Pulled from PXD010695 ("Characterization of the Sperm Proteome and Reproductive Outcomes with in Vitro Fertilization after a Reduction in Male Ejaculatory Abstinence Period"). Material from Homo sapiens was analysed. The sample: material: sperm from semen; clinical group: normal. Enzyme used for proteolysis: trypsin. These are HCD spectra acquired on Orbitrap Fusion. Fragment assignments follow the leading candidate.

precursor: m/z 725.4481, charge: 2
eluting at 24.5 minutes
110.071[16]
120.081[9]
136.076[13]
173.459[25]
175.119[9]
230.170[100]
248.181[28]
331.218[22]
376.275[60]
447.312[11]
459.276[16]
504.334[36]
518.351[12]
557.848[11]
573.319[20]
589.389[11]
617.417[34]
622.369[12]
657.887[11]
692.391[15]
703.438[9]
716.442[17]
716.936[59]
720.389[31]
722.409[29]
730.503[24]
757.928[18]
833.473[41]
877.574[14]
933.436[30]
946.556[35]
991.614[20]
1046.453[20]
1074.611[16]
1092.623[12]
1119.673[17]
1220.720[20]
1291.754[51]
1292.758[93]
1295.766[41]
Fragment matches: 230.17 is cleaved tag; 376.28 is y1+; 716.94 is parent-NH3++; 833.47 is b5+; 504.33 is y2+; 946.56 is b6+; 617.42 is y3+; 720.39 is b4+; 730.50 is y4+; 331.22 is b1+; 573.32 is b3+; 991.61 is y6+; 716.44 is parent-H2O++; 1119.67 is y7+; 459.28 is b2+; 1074.61 is b7+; 692.39 is a4+; 877.57 is y5+; 120.08 is imm. F
Hits:
1) [TMT6plex]-TQNFLIQK[TMT6plex]: 99%
Modifications: a TMT 6/10/11-plex tag on the N-terminus and a TMT 6/10/11-plex tag on K8
Theoretical neutral mass: 1448.8757 Da
Cleavages seen: 7 of 7
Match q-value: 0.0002
Source protein: B-cell lymphoma/leukemia 10 (BCL10, O95999)
Position in protein: 91-98
Precursor neutral mass: 1448.882 Da
Order taken from the database: none